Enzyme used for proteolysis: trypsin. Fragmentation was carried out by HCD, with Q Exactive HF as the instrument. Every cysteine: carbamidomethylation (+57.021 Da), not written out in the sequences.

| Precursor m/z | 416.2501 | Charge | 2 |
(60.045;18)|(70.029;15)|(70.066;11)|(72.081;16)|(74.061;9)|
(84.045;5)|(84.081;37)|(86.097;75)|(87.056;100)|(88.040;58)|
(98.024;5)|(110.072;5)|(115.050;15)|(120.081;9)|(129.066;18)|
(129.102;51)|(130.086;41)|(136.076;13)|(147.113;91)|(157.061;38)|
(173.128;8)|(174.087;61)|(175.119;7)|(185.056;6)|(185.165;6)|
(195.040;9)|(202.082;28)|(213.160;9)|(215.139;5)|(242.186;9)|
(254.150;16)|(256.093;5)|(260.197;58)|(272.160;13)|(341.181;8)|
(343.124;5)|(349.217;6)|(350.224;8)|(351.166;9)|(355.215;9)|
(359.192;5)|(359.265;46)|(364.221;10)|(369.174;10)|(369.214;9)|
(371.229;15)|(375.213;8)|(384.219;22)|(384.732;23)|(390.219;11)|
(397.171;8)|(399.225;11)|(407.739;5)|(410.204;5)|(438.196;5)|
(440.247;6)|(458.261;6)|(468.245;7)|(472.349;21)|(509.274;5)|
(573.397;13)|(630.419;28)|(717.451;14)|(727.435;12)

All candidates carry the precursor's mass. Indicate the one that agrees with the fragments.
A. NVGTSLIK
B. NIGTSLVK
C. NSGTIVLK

Option: C; peptide: NSGTIVLK.

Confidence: firm
Assignments: a1 (87.056), y1 (147.113), immonium L/I (86.097), a2 (174.087), y2 (260.197), y1-H2O (129.102), y3 (359.265), y1-NH3 (130.086), immonium K-NH3 (84.081), y6 (630.419), b2 (202.082), y4 (472.349), immonium S (60.045), immonium V (72.081), int. GTI-H2O (254.150), int. GTIV (371.229), y7 (717.451), int. GTI (272.160), y5 (573.397), immonium T (74.061), int. IV (213.160), y2-H2O (242.186), y7-H2O^2 (350.224), int. IV-CO (185.165), b2-NH3 (185.056), parent-NH3^2 (407.739), int. SGTI (359.192), int. TI (215.139), b4-NH3 (343.124)